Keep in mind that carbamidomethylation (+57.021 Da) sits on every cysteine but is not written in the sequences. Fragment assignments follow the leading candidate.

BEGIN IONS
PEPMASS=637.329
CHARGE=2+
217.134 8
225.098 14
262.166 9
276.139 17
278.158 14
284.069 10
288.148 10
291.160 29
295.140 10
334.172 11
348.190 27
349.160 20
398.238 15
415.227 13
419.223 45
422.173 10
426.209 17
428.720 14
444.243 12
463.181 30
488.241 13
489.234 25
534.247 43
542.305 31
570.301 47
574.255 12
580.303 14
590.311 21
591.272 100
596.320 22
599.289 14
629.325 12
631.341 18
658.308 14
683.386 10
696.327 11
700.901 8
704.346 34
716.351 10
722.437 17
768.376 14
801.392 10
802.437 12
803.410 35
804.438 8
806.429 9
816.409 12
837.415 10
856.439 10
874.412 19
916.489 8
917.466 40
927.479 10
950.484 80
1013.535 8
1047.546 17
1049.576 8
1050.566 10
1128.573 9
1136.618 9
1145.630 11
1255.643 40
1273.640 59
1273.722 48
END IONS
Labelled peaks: y4 at 348.19; y5 +A at 419.22; y6 +N[Deamidated] at 534.25; y7 +G at 591.27; y8 +I at 704.35; y9 +V at 803.41; y10 +F at 950.48; y11 +V at 1049.58; b2 +HS at 225.10; b5 +VFV at 570.30; b6 +I at 683.39; y7-NH3 at 574.26; b8-H2O at 837.42; a5 at 542.31
Shortlist:
- HSVFVIGN[Deamidated]AGSGK [very strong]
Monoisotopic mass: 1272.6463 Da
Share of listed intensity explained: 38%
Bond coverage: 8 of 12
From protein: Dynein axonemal heavy chain 17 (Dnah17, Q69Z23)
Taxon: Mus musculus
Observed mass: 1272.643 Da
Order taken from the database: H1-S2, G10-K13

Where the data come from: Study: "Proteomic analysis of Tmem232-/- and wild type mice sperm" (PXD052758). Source organism: Mus musculus. Digestion protease: trypsin. Instrument for these spectra: timsTOF Pro. Fragment peaks have been charge-reduced to 1+ wherever their charge could be determined.